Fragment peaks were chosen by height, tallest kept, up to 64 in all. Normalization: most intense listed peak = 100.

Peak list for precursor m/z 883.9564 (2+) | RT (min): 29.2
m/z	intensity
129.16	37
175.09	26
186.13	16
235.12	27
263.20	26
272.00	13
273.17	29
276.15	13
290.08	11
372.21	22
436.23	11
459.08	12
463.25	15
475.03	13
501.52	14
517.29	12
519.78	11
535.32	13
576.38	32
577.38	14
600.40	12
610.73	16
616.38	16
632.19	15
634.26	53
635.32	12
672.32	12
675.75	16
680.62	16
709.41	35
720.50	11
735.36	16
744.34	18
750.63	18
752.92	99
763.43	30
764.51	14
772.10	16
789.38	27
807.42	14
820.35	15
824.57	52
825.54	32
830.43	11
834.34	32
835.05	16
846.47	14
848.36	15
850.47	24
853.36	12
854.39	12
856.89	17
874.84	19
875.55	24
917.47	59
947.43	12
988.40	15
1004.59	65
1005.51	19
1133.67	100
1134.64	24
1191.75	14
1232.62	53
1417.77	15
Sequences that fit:
  VYSGKVESGANVINSSR [99%]
Mods: none | Chemical formula: C74H123N23O27 | Calculated monoisotopic mass: 1765.8959 Da | Precursor error: +1.3 ppm | Explained intensity: 59% | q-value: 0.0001 | Source protein: Elongation factor G (fusA, A9W4P8) | Residues: 330-346 | Organism: Methylorubrum extorquens | Precursor neutral mass: 1765.898 Da
Annotation: 175.09 -> y1, 463.25 -> y4, 576.38 -> y5, 789.38 -> y7, 917.47 -> y9, 1004.59 -> y10, 1133.67 -> y11, 1232.62 -> y12, 1417.77 -> y14, 709.41 -> y14++, 752.92 -> y15++, 834.34 -> y16++, 263.20 -> b2, 535.32 -> b5, 634.26 -> b6, 763.43 -> b7, 850.47 -> b8, 1191.75 -> b12, 517.29 -> b5-H2O, 616.38 -> b6-H2O, 235.12 -> a2, 735.36 -> a7, 874.84 -> parent-H2O++, 577.38 -> y5 isotope, 635.32 -> b6 isotope, 764.51 -> b7 isotope, 1005.51 -> y10 isotope, 1134.64 -> y11 isotope

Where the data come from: Sample origin: Methylorubrum extorquens PA1. Proteolytic enzyme: trypsin. Tandem mass spectra were obtained on Orbitrap Fusion by means of HCD fragmentation. Expect fragment mass errors of up to 0.5 m/z.